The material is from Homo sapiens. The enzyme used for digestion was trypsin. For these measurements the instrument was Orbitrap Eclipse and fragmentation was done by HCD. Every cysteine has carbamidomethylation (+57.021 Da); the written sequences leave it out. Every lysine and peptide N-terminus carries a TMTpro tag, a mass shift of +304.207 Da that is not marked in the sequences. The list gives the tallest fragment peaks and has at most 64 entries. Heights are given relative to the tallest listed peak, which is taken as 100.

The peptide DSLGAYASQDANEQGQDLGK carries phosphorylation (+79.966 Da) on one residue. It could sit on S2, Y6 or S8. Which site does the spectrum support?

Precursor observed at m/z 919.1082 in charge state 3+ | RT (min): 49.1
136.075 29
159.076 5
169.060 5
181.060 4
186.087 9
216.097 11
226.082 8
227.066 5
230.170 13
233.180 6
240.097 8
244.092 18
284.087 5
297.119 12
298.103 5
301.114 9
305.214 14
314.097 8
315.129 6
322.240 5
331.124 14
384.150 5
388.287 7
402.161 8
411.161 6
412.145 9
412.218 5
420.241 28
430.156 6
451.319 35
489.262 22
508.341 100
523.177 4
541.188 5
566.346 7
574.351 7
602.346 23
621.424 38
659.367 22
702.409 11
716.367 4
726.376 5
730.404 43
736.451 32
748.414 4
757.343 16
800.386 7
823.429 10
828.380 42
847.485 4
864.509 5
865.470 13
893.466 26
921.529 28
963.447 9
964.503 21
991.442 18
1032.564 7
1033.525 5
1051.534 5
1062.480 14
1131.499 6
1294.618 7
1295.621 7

Modification at S2 explains b4 at 757.343 and b5 at 828.380; modification at Y6 does not. The site that agrees with b4 at 757.343, b5 at 828.380 and b6 at 991.442 is S2 and not S8. The modification is located at S2, i.e. DS(ph)LGAYASQDANEQGQDLGK.

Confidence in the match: secure, 99%
Ions assigned:
imm. Y	136.08
int. AS	159.08
int. AN	186.09
int. SQ	216.10
int. QD	244.09
int. DAN	301.11
intact tag	305.21
int. QDA	315.13
int. SQD	331.12
int. ASQD	402.16
b1	420.24
int. DANE	430.16
y1	451.32
b2-H3PO4	489.26
y2	508.34
b3-H3PO4	602.35
y3	621.42
b4-H3PO4	659.37
b5-H3PO4	730.40
y4	736.45
b4	757.34
a5	800.39
b5	828.38
y5-NH3	847.49
y5	864.51
b6-H3PO4	893.47
y6	921.53
a6	963.45
b7-H3PO4	964.50
b6	991.44
y7-NH3	1032.56
b8-H3PO4	1051.53
b7	1062.48
b8-H2O	1131.50
b10-H3PO4	1294.62
b10-H3PO4 iso1	1295.62